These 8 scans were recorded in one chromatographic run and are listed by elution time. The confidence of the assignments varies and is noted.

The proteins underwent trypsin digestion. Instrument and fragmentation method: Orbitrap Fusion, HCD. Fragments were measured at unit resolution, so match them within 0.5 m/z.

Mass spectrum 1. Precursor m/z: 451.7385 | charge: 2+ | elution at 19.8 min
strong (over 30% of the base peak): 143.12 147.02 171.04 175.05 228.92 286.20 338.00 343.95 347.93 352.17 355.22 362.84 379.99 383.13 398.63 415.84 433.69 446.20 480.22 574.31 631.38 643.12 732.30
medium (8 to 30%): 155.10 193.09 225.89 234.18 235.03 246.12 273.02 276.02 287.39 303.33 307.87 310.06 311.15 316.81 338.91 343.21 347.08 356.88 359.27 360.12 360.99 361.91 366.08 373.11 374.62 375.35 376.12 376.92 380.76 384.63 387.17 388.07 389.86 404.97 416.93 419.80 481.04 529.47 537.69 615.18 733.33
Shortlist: {"GLTGQAEAR": "very likely, 95%"}
Modified residues: none
Theoretical neutral mass: 901.4617 Da
Precursor error: +0.8 ppm
Bonds covered: 6 of 8
What each peak is: a2 at 143.12; b2 at 171.04; y1 at 175.05; y2 at 246.12; y4 at 446.20; y5 at 574.31; y6 at 631.38; y7 at 732.30; y7 iso1 at 733.33

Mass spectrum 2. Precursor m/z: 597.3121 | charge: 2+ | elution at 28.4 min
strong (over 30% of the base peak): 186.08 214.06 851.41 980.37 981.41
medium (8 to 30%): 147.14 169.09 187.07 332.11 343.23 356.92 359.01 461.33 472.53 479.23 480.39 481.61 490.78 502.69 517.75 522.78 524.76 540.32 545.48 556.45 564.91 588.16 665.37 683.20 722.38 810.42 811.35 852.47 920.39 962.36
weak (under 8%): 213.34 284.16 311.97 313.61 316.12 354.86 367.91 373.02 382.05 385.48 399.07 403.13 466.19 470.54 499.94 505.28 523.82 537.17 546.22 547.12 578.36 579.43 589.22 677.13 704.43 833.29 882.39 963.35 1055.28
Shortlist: no confident match

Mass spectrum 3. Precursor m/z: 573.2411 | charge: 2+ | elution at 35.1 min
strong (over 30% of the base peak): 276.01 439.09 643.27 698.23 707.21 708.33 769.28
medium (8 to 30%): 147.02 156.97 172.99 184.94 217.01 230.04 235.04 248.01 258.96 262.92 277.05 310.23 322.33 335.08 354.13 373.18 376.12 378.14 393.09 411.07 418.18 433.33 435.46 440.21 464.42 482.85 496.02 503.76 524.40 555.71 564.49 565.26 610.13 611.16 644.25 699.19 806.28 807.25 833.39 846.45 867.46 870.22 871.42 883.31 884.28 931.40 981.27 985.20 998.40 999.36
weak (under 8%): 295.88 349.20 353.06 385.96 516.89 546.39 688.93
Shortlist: {"C(+57.02)SSWWEYK": "toss-up, 45%"}
What each peak is: y1 at 147.02; b2-18 at 230.04; b2 at 248.01; y2 at 310.23; b3 at 335.08; y3 at 439.09; y3 iso1 at 440.21; p-18^2 at 564.49; b5 at 707.21; b5 iso1 at 708.33; b7-18 at 981.27; b7 at 999.36

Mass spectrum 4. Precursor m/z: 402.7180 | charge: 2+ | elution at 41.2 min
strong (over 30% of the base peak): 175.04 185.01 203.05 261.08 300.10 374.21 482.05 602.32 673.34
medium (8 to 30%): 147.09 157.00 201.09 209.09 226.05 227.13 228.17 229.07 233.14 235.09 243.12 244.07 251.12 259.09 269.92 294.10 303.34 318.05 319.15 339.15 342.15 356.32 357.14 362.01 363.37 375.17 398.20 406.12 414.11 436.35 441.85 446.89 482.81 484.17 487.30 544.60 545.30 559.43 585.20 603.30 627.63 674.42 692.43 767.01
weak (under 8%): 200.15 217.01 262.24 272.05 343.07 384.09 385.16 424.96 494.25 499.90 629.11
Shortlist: {"MADINLK": "very likely, 95%"}
Modified residues: none
Theoretical neutral mass: 803.4211 Da
Precursor error: +0.4 ppm
Bonds covered: 6 of 6
What each peak is: y1 at 147.09; a2 at 175.04; b2-18 at 185.01; b2 at 203.05; y2-17 at 243.12; b3-18 at 300.10; b3 at 318.05; y3-17 at 357.14; y3 at 374.21; y3 iso1 at 375.17; y4 at 487.30; b5 at 545.30; y5 at 602.32; y5 iso1 at 603.30; y6 at 673.34; y6 iso1 at 674.42

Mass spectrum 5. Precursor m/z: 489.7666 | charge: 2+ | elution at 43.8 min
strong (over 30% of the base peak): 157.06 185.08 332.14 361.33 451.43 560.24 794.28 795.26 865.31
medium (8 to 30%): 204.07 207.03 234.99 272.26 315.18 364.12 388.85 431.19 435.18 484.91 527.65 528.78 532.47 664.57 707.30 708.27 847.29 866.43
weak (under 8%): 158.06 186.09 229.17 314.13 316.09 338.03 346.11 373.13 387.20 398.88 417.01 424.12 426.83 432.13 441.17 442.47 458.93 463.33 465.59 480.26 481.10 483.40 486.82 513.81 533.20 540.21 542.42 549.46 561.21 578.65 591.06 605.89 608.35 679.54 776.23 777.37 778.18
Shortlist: {"IASTTPNFK": "toss-up, 40%"}
What each peak is: a2 at 157.06; b2 at 185.08; b3 at 272.26; b4 at 373.13; y7-18^2 at 388.85; y6 at 707.30; y6 iso1 at 708.27; y7-18 at 776.23; y7 at 794.28; y7 iso1 at 795.26; y8-18 at 847.29; y8 at 865.31; y8 iso1 at 866.43

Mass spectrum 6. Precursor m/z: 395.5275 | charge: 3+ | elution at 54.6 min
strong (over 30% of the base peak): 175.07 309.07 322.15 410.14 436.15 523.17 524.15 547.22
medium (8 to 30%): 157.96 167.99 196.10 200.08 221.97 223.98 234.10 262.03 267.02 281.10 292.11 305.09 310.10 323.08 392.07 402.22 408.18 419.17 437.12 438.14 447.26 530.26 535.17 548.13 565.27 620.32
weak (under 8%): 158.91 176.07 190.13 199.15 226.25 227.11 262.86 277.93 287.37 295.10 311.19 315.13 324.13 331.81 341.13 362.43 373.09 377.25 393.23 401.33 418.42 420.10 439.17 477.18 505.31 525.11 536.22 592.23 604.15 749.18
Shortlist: {"DFLANTSFNR": "toss-up, 55%"}
What each peak is: y1-17 at 157.96; y1 at 175.07; y4^2 at 262.03; b5^2 at 281.10; y3-17 or a4 at 419.17; y3 at 436.15; y3 iso1 at 437.12; b4 at 447.26; y4 at 523.17; y4 iso1 at 524.15; y9^2 at 535.17; b7 at 749.18

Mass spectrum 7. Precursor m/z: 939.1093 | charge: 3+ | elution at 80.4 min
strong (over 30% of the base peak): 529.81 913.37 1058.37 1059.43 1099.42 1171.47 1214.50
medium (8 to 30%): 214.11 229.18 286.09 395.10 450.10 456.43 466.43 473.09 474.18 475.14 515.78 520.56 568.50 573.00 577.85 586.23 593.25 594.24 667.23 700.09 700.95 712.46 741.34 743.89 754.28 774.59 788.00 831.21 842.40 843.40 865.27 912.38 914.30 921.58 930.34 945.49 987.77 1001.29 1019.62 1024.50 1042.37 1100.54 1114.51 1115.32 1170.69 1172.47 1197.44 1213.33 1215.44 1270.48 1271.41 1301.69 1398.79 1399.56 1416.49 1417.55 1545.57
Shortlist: no peptide assigned

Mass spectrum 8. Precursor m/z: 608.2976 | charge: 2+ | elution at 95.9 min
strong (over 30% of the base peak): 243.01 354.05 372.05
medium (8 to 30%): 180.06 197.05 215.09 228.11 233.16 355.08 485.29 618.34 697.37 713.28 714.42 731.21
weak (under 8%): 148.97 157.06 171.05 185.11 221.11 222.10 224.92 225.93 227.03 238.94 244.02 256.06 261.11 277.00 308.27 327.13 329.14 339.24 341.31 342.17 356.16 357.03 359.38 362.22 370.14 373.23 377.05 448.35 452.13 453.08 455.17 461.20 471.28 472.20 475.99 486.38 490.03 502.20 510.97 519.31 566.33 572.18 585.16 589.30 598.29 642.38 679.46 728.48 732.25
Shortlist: no reliable match